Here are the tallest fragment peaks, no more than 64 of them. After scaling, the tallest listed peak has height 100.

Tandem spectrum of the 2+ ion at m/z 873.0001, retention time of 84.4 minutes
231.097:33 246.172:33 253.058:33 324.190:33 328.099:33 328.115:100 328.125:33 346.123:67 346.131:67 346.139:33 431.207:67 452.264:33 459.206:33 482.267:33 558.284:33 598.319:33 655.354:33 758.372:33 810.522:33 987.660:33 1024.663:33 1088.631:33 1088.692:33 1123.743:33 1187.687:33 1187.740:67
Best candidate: DTEIVVTLPM(+15.99)TVALVK
Confidence: very likely
Chemical formula: C78H137N17O25S
Precursor mass error: +9.4 ppm
Backbone bonds with an ion: 4 of 15
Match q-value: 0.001
Precursor neutral mass: 1743.986 Da
Stretches of unproven order: D1-E3, T7-K16
Peak identities: 328.115 b3-H2O; 346.123 b3; 346.139 internal PM(+15.99)T; 459.206 b4; 1088.631 y10; 1187.687 y11

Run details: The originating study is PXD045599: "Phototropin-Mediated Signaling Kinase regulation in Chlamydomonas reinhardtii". This one is from Chlamydomonas reinhardtii. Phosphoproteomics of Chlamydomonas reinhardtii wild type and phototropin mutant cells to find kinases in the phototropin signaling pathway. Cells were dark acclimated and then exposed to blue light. Proteins were subjected to digestion with trypsin. Instrument of acquisition: TripleTOF 5600.